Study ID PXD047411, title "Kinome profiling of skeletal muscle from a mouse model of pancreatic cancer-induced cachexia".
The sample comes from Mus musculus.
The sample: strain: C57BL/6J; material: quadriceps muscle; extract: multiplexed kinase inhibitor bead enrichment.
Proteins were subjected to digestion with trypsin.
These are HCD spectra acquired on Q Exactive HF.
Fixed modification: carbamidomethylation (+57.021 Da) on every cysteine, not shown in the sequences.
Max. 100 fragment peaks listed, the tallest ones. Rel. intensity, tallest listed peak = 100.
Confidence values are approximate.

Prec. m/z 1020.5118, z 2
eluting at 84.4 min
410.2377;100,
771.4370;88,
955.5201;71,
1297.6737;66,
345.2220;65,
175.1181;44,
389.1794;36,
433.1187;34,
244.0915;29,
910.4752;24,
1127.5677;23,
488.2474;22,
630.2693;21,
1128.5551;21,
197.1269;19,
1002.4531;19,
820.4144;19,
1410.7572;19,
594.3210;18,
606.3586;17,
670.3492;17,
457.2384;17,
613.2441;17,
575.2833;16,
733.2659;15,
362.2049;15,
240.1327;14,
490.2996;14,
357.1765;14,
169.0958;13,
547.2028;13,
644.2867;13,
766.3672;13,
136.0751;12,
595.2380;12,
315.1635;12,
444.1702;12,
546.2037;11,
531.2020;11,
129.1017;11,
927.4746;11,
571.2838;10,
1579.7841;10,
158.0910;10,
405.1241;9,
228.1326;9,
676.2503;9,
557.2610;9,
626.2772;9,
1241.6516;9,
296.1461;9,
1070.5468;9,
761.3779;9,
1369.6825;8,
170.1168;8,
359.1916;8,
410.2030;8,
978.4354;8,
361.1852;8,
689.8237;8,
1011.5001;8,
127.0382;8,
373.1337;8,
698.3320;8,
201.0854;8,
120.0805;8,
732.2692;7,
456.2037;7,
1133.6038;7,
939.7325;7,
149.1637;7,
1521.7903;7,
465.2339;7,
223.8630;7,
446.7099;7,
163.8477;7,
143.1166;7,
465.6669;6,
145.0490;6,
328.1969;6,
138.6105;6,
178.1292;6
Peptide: VSAENEIGIGDPSPPSKPVF
Assignment confidence: 0.90
Mods: none | Chemical formula: C91H142N22O31 | Precursor error: -5.9 ppm | Matched intensity: 42% | Residues whose order the peaks leave open: V1-E6, G8-I9, P12-S13, P14-S16, P18-F20
Peak identities:
F immonium	120.0805
b2-H2O	169.0958
int GIG	228.1326
b3-H2O	240.1327
int NEI	357.1765
y3	362.2049
int ENE	373.1337
int PPSK	410.2377
int AENE	444.1702
y4	490.2996
int PSPPSK	594.3210
int PPSKPV	606.3586
b6-NH3	613.2441
b6	630.2693
y7	771.4370
y9	955.5201
precursor-H2O++	1011.5001
y10	1070.5468
y11	1127.5677
y13	1297.6737
y14	1410.7572
y15-H2O	1521.7903